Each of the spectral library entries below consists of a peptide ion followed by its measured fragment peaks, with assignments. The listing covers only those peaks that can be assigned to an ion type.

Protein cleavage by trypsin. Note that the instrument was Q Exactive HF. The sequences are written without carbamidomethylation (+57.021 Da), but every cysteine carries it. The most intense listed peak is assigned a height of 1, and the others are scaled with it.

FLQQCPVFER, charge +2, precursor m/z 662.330
175.1184 | 0.44 (y1)
233.1639 | 0.82 (a2)
242.1492 | 0.04 (int LQ)
257.1233 | 0.12 (int QQ)
261.1589 | 0.24 (b2)
304.1595 | 0.08 (y2)
389.2177 | 0.08 (b3)
451.2295 | 0.22 (y3)
523.2455 | 0.42 (y8-H2O 2+)
647.3484 | 1.00 (y5)
807.3771 | 0.69 (y6)
918.4059 | 0.08 (y7-NH3)
935.4369 | 0.72 (y7)
1046.4701 | 0.17 (y8-NH3)
1063.4968 | 0.58 (y8)
Confidence in the match: 0.99

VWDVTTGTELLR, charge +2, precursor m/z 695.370
159.0761 | 0.07 (int TG)
175.1185 | 0.31 (y1)
199.1796 | 0.15 (int LL-CO)
227.1740 | 0.07 (int LL)
286.1538 | 0.36 (b2)
302.1115 | 0.14 (int WD)
401.1806 | 0.60 (b3)
688.3962 | 0.23 (y6)
789.4457 | 0.29 (y7)
890.4910 | 0.98 (y8)
989.5592 | 0.25 (y9)
1104.5872 | 1.00 (y10)
Confidence in the match: 0.99

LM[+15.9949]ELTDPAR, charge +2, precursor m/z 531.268
175.1180 | 0.36 (y1)
197.1273 | 0.18 (b2-CH4SO)
215.1378 | 0.05 (int LT)
261.1255 | 0.28 (b2)
277.0841 | 0.03 (int M[+15.9949]E)
343.2068 | 1.00 (y3)
390.1676 | 0.24 (b3)
458.2332 | 0.02 (y4)
474.7244 | 0.05 (y8 2+)
499.2677 | 0.09 (p-CH4SO 2+)
559.2802 | 0.34 (y5)
672.3652 | 0.27 (y6)
783.3937 | 0.05 (y7-H2O)
801.4061 | 0.71 (y7)
Confidence in the match: 0.99

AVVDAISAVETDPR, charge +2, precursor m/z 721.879
143.1173 | 0.20 (a2)
171.1120 | 0.27 (b2)
175.1183 | 0.22 (y1)
201.1230 | 0.04 (int IS)
272.1706 | 1.00 (y2)
286.1380 | 0.13 (int VDA)
300.1545 | 0.02 (int DAI)
385.2057 | 0.05 (b4)
456.2422 | 0.12 (b5)
617.2837 | 0.02 (y5)
716.3510 | 0.08 (y6)
787.3910 | 0.11 (y7)
874.4225 | 0.46 (y8)
987.5123 | 0.12 (y9)
1058.5486 | 0.04 (y10)
1173.5699 | 0.14 (y11)
Confidence in the match: 0.99